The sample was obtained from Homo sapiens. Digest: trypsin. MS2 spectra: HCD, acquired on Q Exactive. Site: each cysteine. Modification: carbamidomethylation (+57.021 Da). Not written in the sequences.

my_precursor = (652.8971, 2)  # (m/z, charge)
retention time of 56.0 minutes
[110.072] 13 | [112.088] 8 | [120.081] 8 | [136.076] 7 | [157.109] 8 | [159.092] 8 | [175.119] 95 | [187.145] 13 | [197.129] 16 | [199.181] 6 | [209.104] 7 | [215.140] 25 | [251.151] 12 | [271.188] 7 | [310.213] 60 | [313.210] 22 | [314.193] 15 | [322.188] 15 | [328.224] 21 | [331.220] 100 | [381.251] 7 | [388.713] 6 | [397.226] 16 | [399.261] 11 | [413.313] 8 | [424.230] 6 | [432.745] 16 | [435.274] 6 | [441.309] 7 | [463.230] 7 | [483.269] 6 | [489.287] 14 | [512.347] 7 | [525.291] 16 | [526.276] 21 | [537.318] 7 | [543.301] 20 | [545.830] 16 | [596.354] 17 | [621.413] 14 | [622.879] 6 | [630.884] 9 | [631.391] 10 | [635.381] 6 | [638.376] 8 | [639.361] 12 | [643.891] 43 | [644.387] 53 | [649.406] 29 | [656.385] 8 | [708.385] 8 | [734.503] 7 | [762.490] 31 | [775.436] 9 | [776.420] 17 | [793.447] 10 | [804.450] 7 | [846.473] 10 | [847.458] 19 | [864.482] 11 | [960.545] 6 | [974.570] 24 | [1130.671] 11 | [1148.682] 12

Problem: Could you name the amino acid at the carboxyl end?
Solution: Arginine [R].

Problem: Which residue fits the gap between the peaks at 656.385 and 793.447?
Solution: Gap: 137.062 | Match: histidine (H) | Residue mass: 137.059

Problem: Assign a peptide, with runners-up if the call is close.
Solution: LTLIAHLPDRR, 99%

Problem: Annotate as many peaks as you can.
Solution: 110.07 imm H | 112.09 imm R-NH3 | 157.11 y1-H2O | 175.12 y1 | 187.15 a2 | 197.13 b2-H2O | 209.10 int(AH) | 215.14 b2 | 251.15 int(HL) | 310.21 b3-H2O | 313.21 y2-H2O | 314.19 y2-NH3 | 322.19 int(IAH) | 328.22 b3 | 331.22 y2 | 388.71 y6-NH3++ | 397.23 y6++ | 399.26 int(TLIA) | 413.31 a4 | 424.23 y7-NH3++ | 432.75 y7++ | 435.27 int(LIAH) | 441.31 b4 | 463.23 int(HLPD) | 489.29 y8++ | 512.35 b5 | 525.29 y4-H2O | 526.28 y4-NH3 | 537.32 y9-NH3++ | 543.30 y4 | 545.83 y9++ | 596.35 y10++ | 621.41 a6 | 631.39 b6-H2O | 638.38 y5-H2O | 639.36 y5-NH3 | 643.89 prec-H2O++ | 644.39 prec-NH3++ | 649.41 b6 | 656.39 y5 | 762.49 b7 | 775.44 y6-H2O | 776.42 y6-NH3 | 793.45 y6 | 846.47 y7-H2O | 847.46 y7-NH3 | 864.48 y7 | 960.55 y8-NH3 | 974.57 b9 | 1130.67 b10

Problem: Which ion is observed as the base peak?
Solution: You are looking at y2 at m/z 331.220, which corresponds to the last 2 residues (RR), charge 1+.

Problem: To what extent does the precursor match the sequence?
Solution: Since the calculated m/z is 652.8935, the error works out to +5.5 ppm.

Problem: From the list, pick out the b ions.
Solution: b2, b3, b4, b5, b6, b7, b9 and b10.

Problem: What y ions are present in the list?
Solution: y1, y2, y4, y5, y6, y7, y8, y9 and y10.